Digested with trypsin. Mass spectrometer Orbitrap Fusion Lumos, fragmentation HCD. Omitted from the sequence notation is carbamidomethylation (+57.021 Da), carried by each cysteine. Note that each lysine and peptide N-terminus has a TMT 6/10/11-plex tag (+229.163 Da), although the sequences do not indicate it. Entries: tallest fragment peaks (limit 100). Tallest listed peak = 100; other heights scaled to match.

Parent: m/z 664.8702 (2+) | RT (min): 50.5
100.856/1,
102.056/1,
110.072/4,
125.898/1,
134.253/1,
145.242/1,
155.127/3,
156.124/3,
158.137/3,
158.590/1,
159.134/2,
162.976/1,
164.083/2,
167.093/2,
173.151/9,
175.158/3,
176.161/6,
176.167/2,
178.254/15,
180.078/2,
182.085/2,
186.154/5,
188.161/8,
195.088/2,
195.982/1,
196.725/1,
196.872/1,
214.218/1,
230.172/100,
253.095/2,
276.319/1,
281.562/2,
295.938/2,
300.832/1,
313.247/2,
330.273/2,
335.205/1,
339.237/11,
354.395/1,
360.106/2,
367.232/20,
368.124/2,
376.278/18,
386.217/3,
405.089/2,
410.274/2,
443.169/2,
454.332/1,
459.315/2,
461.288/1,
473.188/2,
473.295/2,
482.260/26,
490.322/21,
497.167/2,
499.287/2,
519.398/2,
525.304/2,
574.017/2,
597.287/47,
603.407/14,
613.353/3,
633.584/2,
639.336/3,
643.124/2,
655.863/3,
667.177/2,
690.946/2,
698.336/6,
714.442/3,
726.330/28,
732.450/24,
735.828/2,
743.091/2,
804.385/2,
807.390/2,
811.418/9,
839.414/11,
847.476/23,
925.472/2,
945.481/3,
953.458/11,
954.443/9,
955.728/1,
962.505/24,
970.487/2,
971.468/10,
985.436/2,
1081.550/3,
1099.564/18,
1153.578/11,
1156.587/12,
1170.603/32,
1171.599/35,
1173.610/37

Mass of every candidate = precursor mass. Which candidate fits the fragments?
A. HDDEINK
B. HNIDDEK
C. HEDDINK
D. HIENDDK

Answer: A, HDDEINK. How many b and y ions match? 12 for A, 4 for B, 8 for C and 4 for D.

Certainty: 0.99
Labelled peaks: 376.278 is y1; 490.322 is y2; 603.407 is y3; 732.450 is y4; 847.476 is y5; 962.505 is y6; 367.232 is b1; 482.260 is b2; 597.287 is b3; 726.330 is b4; 839.414 is b5; 953.458 is b6; 473.295 is y2-NH3; 714.442 is y4-H2O; 945.481 is y6-NH3; 339.237 is a1; 698.336 is a4; 811.418 is a5; 655.863 is parent-H2O 2+; 360.106 is int(DDE); 473.188 is int(DDEI); 102.056 is Imm-E; 110.072 is Imm-H; 230.172 is whole tag